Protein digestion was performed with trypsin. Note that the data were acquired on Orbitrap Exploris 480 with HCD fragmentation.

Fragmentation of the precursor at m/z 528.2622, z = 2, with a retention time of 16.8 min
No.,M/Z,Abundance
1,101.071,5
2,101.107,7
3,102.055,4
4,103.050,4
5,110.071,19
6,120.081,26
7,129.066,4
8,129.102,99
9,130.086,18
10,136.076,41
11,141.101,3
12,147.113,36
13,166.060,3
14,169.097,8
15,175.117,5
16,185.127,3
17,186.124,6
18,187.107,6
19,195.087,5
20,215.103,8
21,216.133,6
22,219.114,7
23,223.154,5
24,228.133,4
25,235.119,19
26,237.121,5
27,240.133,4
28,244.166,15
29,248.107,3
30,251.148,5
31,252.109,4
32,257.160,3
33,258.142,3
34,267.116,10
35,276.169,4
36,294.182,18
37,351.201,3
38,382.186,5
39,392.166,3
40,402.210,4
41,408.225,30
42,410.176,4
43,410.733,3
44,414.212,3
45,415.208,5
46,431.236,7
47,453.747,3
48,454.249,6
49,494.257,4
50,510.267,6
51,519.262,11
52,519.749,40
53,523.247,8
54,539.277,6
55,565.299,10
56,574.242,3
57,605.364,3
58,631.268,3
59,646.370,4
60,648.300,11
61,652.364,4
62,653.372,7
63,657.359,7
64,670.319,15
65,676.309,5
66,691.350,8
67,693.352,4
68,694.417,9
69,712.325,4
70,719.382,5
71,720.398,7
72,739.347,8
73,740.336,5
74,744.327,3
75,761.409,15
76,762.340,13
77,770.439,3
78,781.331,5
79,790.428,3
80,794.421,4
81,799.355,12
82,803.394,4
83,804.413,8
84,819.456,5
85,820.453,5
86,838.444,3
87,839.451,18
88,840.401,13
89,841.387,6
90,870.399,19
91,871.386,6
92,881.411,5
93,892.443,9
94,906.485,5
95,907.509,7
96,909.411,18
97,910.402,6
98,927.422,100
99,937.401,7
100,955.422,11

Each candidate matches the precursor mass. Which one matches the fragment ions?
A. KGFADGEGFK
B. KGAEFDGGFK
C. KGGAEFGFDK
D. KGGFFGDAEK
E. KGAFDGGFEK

Answer: B (KGAEFDGGFK).

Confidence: 99%
Identified fragments: 101.071 (GA-CO internal) | 101.107 (a1) | 102.055 (imm E) | 120.081 (imm F) | 129.066 (GA internal) | 129.102 (y1-H2O) | 130.086 (y1-NH3) | 147.113 (y1) | 169.097 (b2-NH3) | 186.124 (b2) | 240.133 (b3-NH3) | 257.160 (b3) | 276.169 (y2-H2O) | 294.182 (y2) | 351.201 (y3) | 408.225 (y4) | 519.262 (precursor-H2O 2+) | 519.749 (precursor-NH3 2+) | 523.247 (y5) | 631.268 (b6-NH3) | 648.300 (b6) | 670.319 (y6) | 744.327 (b8-H2O) | 762.340 (b8) | 799.355 (y7) | 870.399 (y8) | 881.411 (a9) | 909.411 (b9) | 910.402 (y9-NH3) | 927.422 (y9)